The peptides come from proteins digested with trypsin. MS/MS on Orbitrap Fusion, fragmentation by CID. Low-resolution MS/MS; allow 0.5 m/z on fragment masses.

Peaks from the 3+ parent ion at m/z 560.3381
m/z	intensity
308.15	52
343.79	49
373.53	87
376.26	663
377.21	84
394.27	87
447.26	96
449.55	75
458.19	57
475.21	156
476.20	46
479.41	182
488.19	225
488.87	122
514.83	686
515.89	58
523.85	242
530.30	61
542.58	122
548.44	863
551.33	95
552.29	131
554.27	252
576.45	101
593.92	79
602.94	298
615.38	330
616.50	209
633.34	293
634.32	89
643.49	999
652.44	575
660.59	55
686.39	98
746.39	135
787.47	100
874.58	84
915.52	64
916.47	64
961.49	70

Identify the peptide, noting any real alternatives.
(tmt)-FGQAIQTAGTVK(tmt)
Chance of being right: 99%

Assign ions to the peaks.
376.26 y1, 394.27 y6-H2O(2+), 475.21 y2, 476.20 y2 13C, 479.41 b7-H2O(2+), 488.19 b7(2+), 514.83 b8-H2O(2+) or y8-H2O(2+), 523.85 y8(2+) or b8(2+), 552.29 b9(2+), 554.27 precursor-H2O(3+), 576.45 y3, 593.92 b10-H2O(2+), 602.94 b10(2+), 615.38 y4-H2O or b4-H2O, 633.34 y4 or b4, 643.49 b11-H2O(2+), 686.39 y5-H2O, 746.39 b5, 787.47 y6-H2O, 874.58 b6, 915.52 y7-H2O, 916.47 y7-NH3

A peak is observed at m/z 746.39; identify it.
At m/z 746.39: b5, corresponding to the first 5 residues (FGQAI), charge 1+.

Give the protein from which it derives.
Peptide chain release factor 3 (prfC, P0A7I6), residues 36 to 47.

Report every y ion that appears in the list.
y1, y2 and y3.

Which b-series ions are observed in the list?
b5, b6, b7, b9 and b10.